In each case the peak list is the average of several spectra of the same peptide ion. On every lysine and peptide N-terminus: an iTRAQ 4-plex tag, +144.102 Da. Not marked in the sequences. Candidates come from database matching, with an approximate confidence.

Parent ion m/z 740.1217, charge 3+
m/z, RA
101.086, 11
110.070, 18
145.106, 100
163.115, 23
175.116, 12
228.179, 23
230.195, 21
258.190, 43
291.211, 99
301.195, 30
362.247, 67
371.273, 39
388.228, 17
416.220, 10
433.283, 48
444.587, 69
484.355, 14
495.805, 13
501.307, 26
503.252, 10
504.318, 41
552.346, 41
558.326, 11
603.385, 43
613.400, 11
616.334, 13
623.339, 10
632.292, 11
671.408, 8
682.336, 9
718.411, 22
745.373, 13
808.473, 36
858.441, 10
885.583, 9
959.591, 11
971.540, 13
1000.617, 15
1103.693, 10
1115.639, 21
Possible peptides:
  LLIEKDDLKDVAAAK - 0.99
Chemical formula: C89[13C]12H176N22[15N]4O28
Theoretical neutral mass: 2217.3431 Da
Intensity explained: 74%
Source protein: Beta carbonic anhydrase 2, chloroplastic (BCA2, P42737)
Residues whose order the peaks leave open: none
Fragment assignments: 291.211 [y1] | 362.247 [y2] | 433.283 [y3] | 504.318 [y4] | 603.385 [y5] | 718.411 [y6] | 495.805 [y7++] | 1103.693 [y8] | 552.346 [y8++] | 258.190 [b1] | 371.273 [b2] | 484.355 [b3] | 613.400 [b4] | 885.583 [b5] | 1000.617 [b6] | 1115.639 [b7] | 558.326 [b7++] | 808.473 [b10++] | 230.195 [a1] | 388.228 [internal KD] | 501.307 [internal DLK] | 503.252 [internal KDD] | 616.334 [internal KDDL] | 632.292 [internal EKDD] | 145.106 [tag ion]

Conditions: Species: Arabidopsis thaliana. Which fragmentation method? HCD.